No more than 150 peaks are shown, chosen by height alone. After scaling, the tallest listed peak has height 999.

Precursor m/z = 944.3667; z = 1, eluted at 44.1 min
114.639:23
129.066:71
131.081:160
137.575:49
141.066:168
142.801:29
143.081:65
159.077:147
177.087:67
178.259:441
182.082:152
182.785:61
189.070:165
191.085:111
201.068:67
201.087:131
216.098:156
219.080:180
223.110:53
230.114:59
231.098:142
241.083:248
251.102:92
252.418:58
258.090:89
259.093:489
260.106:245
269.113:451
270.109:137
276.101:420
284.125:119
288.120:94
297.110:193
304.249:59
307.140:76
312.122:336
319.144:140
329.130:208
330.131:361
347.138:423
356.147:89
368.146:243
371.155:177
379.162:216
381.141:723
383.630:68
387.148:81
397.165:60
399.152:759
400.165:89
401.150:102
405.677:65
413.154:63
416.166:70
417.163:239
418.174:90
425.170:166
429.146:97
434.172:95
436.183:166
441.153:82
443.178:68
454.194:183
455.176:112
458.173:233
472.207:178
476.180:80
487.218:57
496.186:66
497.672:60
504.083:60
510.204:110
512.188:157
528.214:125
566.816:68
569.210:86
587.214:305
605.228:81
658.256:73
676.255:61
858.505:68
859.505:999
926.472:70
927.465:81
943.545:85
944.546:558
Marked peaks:
m/z 182.082: y1
m/z 216.098: GAS internal
m/z 231.098: a2
m/z 251.102: y2-H2O
m/z 258.090: SMG-H2O internal
m/z 259.093: b2
m/z 260.106: MGA internal
m/z 269.113: y2
m/z 270.109: EAS-H2O internal
m/z 276.101: SMG internal
m/z 288.120: EAS internal
m/z 330.131: b3
m/z 347.138: ASMG internal
m/z 379.162: y4-H2O
m/z 399.152: b4-H2O
m/z 417.163: b4
m/z 510.204: y5-H2O
m/z 528.214: y5
m/z 587.214: b6-H2O
m/z 605.228: b6
m/z 658.256: b7-H2O
m/z 676.255: b7
Best match: EEASMGASY 99%
Mods: none
Monoisotopic mass: 943.3593 Da
Error: +0.1 ppm
Intensity explained: 36%
Backbone bonds with an ion: 6 of 8
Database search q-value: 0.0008
Organism: Homo sapiens
Neutral mass: 943.359 Da

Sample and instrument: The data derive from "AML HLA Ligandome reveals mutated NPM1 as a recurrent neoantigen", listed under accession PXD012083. Source organism: Homo sapiens. The sample: clinical group: acute myeloid leukemia; extract: HLA-bound peptides (immunoprecipitation). No protease digestion was performed before the peptides were measured. MS/MS fragmentation: HCD.